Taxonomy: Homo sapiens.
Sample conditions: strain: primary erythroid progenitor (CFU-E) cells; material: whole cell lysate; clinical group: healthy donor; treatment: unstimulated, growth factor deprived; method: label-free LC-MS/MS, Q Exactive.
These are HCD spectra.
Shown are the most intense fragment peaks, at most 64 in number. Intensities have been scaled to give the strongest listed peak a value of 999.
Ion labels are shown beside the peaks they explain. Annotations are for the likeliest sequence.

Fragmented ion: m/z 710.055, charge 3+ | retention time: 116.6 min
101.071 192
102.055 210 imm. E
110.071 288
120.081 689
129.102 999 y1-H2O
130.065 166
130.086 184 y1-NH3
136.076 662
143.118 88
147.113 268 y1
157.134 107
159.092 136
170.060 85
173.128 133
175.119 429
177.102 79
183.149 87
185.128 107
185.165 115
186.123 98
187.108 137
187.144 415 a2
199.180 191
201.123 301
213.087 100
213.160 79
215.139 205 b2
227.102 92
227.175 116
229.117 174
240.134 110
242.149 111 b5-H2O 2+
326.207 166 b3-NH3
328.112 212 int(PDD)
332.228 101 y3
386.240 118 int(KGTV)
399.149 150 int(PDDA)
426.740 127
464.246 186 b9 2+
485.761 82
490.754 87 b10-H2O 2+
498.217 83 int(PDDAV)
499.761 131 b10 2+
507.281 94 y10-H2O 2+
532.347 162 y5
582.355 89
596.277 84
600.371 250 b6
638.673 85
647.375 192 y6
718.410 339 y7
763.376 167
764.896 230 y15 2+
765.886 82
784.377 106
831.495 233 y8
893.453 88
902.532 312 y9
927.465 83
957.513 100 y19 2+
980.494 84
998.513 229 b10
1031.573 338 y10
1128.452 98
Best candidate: TLKGTVPDDAVEALADSLGKK
Certainty: near certain
Competing matches: none found
PTMs: none
Formula: C92H158N24O33
Calculated mass: 2127.1423 Da
Explained intensity: 51%
Backbone bonds with an ion: 12 of 20
Protein: Calpastatin (CAST, P20810)
Position in protein: 424-444
Organism: Homo sapiens
Measured neutral mass: 2127.143 Da
Residues whose order the peaks leave open: T1-L2, K3-V6, P7-D9, S17-L18, G19-K20